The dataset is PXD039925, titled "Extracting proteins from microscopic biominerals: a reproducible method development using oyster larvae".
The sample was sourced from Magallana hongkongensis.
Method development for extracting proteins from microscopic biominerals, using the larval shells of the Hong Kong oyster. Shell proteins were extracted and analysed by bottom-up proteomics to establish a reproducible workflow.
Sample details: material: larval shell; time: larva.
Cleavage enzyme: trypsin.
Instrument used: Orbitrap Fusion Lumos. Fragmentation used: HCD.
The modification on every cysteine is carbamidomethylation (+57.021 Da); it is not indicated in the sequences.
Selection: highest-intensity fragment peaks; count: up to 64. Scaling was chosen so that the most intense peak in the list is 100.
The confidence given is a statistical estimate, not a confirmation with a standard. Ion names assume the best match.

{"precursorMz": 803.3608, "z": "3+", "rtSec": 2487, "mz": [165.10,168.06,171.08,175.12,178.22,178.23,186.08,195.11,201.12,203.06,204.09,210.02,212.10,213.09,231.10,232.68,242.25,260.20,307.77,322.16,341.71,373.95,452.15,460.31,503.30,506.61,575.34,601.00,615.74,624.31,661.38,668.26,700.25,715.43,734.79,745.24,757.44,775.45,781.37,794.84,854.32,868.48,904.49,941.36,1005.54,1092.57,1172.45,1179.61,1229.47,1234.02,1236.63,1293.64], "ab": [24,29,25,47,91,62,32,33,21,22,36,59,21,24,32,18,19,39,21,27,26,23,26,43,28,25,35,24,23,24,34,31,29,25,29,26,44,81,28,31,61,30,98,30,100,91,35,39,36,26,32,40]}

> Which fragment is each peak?
260.20 [y2+ +LK]; 460.31 [y4+ +SI]; 575.34 [y5+ +D]; 775.45 [y7+ +SL]; 904.49 [y8+ +E]; 1005.54 [y9+ +T]; 1092.57 [y10+ +S]; 1179.61 [y11+ +S]; 1236.63 [y12+ +G]; 1293.64 [y13+ +G]; 668.26 [b7+]; 854.32 [b9+ +GE]; 941.36 [b10+ +S]; 1229.47 [b14+]; 757.44 [y7-H2O+]; 201.12 [int SL]; 203.06 [int SD]; 213.09 [int TE-H2O]; 231.10 [int TE]

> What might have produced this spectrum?
GPSDSHSGESSSGGSSTESLDSILK (confidence 99%)